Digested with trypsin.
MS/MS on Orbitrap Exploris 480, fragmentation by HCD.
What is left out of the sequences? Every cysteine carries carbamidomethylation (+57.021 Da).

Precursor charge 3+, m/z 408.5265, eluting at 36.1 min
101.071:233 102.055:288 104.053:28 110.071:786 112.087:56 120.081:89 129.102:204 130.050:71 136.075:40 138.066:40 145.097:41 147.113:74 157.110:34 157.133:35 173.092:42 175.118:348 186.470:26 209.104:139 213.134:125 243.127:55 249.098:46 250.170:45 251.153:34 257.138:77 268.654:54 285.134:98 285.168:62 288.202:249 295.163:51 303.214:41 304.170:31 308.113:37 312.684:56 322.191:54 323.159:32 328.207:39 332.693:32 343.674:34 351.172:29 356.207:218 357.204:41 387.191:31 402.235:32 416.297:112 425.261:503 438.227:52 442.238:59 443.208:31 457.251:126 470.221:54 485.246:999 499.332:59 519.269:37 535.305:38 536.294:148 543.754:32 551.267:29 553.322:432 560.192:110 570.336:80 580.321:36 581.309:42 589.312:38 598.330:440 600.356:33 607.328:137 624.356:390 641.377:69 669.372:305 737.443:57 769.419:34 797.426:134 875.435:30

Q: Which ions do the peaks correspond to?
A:
ion	m/z
imm. M	104.053
imm. H	110.071
imm. R-NH3	112.087
imm. F	120.081
y1-H2O	157.110
y1	175.118
a2	257.138
b2	285.134
y2	303.214
y5 2+	332.693
prec-CH4SO 3+	387.191
y3	416.297
y7 2+	470.221
y4-CH4SO	499.332
y8 2+	543.754
b4	560.192
y7-CH4SO	875.435

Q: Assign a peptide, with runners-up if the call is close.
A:
1. HFCDTM(+15.99)LKR (secure, 99%)

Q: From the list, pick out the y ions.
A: y1, y2, y3, y5, y7 and y8.

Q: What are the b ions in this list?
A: b2 and b4.

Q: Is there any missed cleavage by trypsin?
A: Yes; the enzyme missed 1, after K8.

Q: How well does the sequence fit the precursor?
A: Calculated m/z: 408.5268; error: -0.8 ppm.